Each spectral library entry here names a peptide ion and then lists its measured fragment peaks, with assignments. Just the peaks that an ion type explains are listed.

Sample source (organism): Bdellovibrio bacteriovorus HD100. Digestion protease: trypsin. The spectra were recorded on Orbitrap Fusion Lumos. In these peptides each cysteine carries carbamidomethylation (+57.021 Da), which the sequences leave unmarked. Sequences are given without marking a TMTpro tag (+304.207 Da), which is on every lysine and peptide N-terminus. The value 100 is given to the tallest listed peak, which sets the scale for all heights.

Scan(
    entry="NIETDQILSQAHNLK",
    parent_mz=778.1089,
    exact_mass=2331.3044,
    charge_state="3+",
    x=[305.213, 408.259, 419.258, 451.320, 532.342, 564.403, 661.380, 678.448, 762.436, 815.505, 827.943, 877.459, 884.960, 886.540, 1005.517, 1101.628, 1118.601, 1231.683],
    int=[26, 28, 29, 100, 27, 44, 52, 74, 15, 53, 15, 42, 18, 23, 78, 20, 41, 14],
    label=["cleaved tag", "y4^2", "b1", "y1", "b2", "y2", "b3", "y3", "b4", "y4", "b12^2", "b5", "b13^2", "y5", "b6", "y7", "b7", "b8"]
)
Match probability: 99%

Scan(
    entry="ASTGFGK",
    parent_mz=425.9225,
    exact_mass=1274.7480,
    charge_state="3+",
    x=[120.081, 177.102, 205.097, 226.164, 305.214, 348.255, 376.252, 435.289, 445.274, 451.320, 463.283, 508.341, 536.336, 546.320, 564.331, 593.356, 603.343, 621.353, 655.411, 712.432],
    int=[78, 13, 3, 5, 18, 4, 25, 3, 8, 25, 15, 100, 6, 9, 20, 5, 10, 67, 7, 4],
    label=["immonium F", "internal GF-CO", "internal GF", "y1^2", "cleaved tag", "a1", "b1", "a2", "b2-H2O", "y1", "b2", "y2", "a3", "b3-H2O", "b3", "a4", "b4-H2O", "b4", "y3", "y4"]
)
Match probability: 99%

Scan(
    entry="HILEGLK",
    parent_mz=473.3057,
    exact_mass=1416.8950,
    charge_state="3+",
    x=[215.139, 221.640, 243.133, 278.182, 300.155, 305.214, 334.724, 399.246, 414.278, 427.756, 442.273, 451.320, 527.363, 555.357, 564.404, 621.425, 668.440, 732.458, 750.468, 797.484, 854.502, 863.552],
    int=[2, 17, 1, 17, 3, 6, 4, 4, 15, 5, 100, 45, 5, 41, 7, 25, 4, 8, 18, 2, 3, 3],
    label=["internal LE-CO", "b1^2", "internal LE", "b2^2", "internal LEG", "cleaved tag", "b3^2", "b4^2", "a1", "b5^2", "b1", "y1", "a2", "b2", "y2", "y3", "b3", "y4-H2O", "y4", "b4", "b5", "y5"]
)
Match probability: 90%
Other possibilities: HLIEGIK | 10%

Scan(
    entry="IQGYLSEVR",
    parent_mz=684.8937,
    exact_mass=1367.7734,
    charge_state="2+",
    x=[175.118, 274.187, 305.213, 390.303, 418.298, 490.260, 546.357, 603.384, 766.444, 823.432, 879.526, 951.479, 966.560, 1077.587, 1095.601],
    int=[76, 93, 47, 45, 100, 12, 24, 38, 35, 34, 18, 47, 21, 12, 37],
    label=["y1", "y2", "cleaved tag", "a1", "b1", "y4", "b2", "b3", "b4", "y7", "b5", "y8", "b6", "b7-H2O", "b7"]
)
Match probability: 99%

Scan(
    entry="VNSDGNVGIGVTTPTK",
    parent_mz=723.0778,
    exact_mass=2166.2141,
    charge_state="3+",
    x=[228.134, 240.134, 258.144, 305.214, 325.214, 375.737, 404.283, 451.320, 518.326, 552.367, 605.356, 649.420, 720.383, 750.468, 777.406, 851.515, 863.453, 873.443, 891.448, 950.586, 962.522, 990.518, 1007.603, 1029.531, 1030.512, 1047.538, 1160.626, 1217.642, 1288.714, 1316.719],
    int=[4, 2, 4, 7, 18, 2, 15, 23, 10, 17, 3, 100, 13, 20, 14, 22, 6, 3, 58, 3, 4, 20, 8, 3, 5, 47, 9, 12, 4, 3],
    label=["internal GIG", "internal GVT-H2O", "internal GVT", "cleaved tag", "y3^2", "y4^2", "b1", "y1", "b2", "y2", "b3", "y3", "b4", "y4", "b5", "y5", "a6", "b6-H2O", "b6", "y6", "a7", "b7", "y7", "b8-H2O", "b8-NH3", "b8", "b9", "b10", "a11", "b11"]
)
Match probability: 99%

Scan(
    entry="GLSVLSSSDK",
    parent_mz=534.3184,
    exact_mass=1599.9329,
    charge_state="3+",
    x=[305.214, 362.234, 451.320, 475.319, 544.341, 562.351, 566.346, 633.426, 643.410, 653.379, 661.420, 740.412, 774.504, 809.424, 827.443, 843.518],
    int=[18, 10, 66, 18, 32, 70, 34, 18, 19, 27, 100, 19, 16, 3, 19, 4],
    label=["cleaved tag", "b1", "y1", "b2", "b3-H2O", "b3", "y2", "a4", "b4-H2O", "y3", "b4", "y4", "b5", "y5-H2O", "y5", "b6-H2O"]
)
Match probability: 99%